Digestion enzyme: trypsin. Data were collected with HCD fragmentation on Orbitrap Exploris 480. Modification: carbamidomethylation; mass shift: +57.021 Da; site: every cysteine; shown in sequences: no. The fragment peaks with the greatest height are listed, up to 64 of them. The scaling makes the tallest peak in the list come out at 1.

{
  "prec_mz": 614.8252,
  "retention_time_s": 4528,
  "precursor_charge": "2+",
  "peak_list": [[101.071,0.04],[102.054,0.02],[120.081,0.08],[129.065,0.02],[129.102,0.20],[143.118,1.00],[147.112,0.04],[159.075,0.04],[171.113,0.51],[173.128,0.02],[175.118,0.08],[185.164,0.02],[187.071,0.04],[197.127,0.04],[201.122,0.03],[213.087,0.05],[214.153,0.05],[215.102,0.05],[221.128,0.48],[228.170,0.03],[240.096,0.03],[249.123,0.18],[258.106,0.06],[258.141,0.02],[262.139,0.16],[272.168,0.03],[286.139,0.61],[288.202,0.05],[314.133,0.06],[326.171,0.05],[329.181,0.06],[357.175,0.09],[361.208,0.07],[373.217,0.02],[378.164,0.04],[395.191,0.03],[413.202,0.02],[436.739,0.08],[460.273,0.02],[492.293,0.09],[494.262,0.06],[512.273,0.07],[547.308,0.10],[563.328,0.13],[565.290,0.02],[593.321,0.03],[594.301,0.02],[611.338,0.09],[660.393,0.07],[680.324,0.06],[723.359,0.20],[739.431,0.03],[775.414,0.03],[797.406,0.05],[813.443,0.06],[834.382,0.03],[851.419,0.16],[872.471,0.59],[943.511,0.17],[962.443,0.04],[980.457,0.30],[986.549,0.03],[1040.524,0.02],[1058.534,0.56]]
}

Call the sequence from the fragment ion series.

The uncharged mass of the precursor at m/z 614.8252 (2+) is 1227.636 Da.

y ions read from the C-terminal end; the starting point is water plus a proton (19.018):
y2 262.139: +243.121 = a gap that may be D + K, or R + S (this step gives no order)
y3 361.208: +99.069 = V
y4 460.273: +99.065 = V
y5 547.308: +87.035 = S
y6 660.393: +113.085 = L/I
y7 775.414: +115.021 = D
y8 872.471: +97.057 = P
y9 943.511: +71.040 = A
y10 1058.534: +115.023 = D
Gap between the last y ion and the whole peptide (MH+): 170.11 = a gap that may be A + V, or G + L/I (this step gives no order)

From the N-terminus, the b series, with one proton (1.007) as its origin:
b2 171.113: +170.106 = a gap that may be A + V, or G + L/I (this step gives no order)
b3 286.139: +115.026 = D
b4 357.175: +71.036 = A

Sequence with mass gaps: {170.106}DAPDLSVV{243.121}. Read L as L or I.

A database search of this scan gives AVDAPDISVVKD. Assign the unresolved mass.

AV weighs 170.106, for the gap of 170.106.
KD weighs 243.122, for the gap of 243.121.
Calculated mass 1227.635 Da; observed 1227.636 Da.

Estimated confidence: 99%
Explained peaks: 143.118 -> a2 | 159.075 -> DA-CO internal | 171.113 -> b2 | 173.128 -> IS-CO internal | 187.071 -> DA internal | 201.122 -> IS internal | 213.087 -> PD internal | 215.102 -> VD internal | 228.170 -> VK internal | 258.141 -> a3 | 262.139 -> y2 | 286.139 -> b3 | 326.171 -> PDI internal | 329.181 -> a4 | 357.175 -> b4 | 361.208 -> y3 | 413.202 -> PDIS internal | 436.739 -> y8 2+ | 460.273 -> y4 | 512.273 -> PDISV internal | 547.308 -> y5 | 611.338 -> PDISVV internal | 660.393 -> y6 | 775.414 -> y7 | 872.471 -> y8 | 943.511 -> y9 | 1040.524 -> y10-H2O | 1058.534 -> y10
Probable co-eluting peptide: TFEQCAGFLR [z=2] - 175.118 -> y1 | 249.123 -> b2 | 288.202 -> y2 | 378.164 -> b3 | 492.293 -> y4 | 563.328 -> y5 | 723.359 -> y6 | 851.419 -> y7 | 980.457 -> y8